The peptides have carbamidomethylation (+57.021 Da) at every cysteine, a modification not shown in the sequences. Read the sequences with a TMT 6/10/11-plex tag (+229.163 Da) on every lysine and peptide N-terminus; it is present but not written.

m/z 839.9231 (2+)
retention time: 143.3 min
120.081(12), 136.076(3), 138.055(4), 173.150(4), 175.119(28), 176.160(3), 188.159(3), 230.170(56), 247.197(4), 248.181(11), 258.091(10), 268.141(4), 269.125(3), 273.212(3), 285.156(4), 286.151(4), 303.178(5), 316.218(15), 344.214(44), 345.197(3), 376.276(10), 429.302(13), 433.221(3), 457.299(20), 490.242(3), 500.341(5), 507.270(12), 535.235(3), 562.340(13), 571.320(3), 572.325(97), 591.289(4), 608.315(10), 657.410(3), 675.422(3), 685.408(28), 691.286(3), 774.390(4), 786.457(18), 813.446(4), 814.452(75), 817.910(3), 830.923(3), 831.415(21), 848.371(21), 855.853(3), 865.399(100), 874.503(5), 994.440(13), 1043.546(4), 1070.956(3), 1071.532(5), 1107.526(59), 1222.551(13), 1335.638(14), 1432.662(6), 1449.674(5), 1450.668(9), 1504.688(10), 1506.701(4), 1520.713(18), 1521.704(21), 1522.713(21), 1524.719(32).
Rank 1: NLDLEPCTGFQR
Match confidence: 0.99
Mods: only the fixed ones | Precursor mass error: -1.8 ppm | Bonds covered: 9 of 11 | From protein: Poly(A)-specific ribonuclease PARN (PARN, O95453) | Residues: 199-210 | Stretches of unproven order: P6-C7, G9-F10
Annotated peaks: 175.119 [y1+] | 303.178 [y2+] | 507.270 [y4+] | 608.315 [y5+] | 865.399 [y7+] | 994.440 [y8+] | 1107.526 [y9+] | 1222.551 [y10+] | 1335.638 [y11+] | 344.214 [b1+] | 457.299 [b2+] | 572.325 [b3+] | 685.408 [b4+] | 814.452 [b5+] | 1071.532 [b7+] | 286.151 [y2-NH3+] | 433.221 [y3-NH3+] | 490.242 [y4-NH3+] | 591.289 [y5-NH3+] | 848.371 [y7-NH3+] | 316.218 [a1+] | 429.302 [a2+] | 657.410 [a4+] | 786.457 [a5+] | 1043.546 [a7+] | 830.923 [parent-H2O++] | 831.415 [parent-NH3++] | 258.091 [internal PC] | 691.286 [internal PCTGFQ] | 120.081 [immonium F] | 230.170 [intact tag]

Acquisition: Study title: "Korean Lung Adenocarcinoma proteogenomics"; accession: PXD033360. The sample comes from Homo sapiens. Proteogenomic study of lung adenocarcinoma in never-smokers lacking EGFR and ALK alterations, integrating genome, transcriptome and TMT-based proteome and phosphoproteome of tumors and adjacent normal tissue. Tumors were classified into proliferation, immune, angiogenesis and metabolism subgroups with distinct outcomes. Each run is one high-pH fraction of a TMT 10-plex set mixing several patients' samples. Conditions of this sample: material: lung tissue; clinical group: never-smoker lung adenocarcinoma without EGFR or ALK alteration; extract: tryptic peptides, high-pH reversed-phase fraction, global proteome; fraction: 9. The protein sample was treated with trypsin for digestion. How were the spectra acquired? On Q Exactive, using HCD.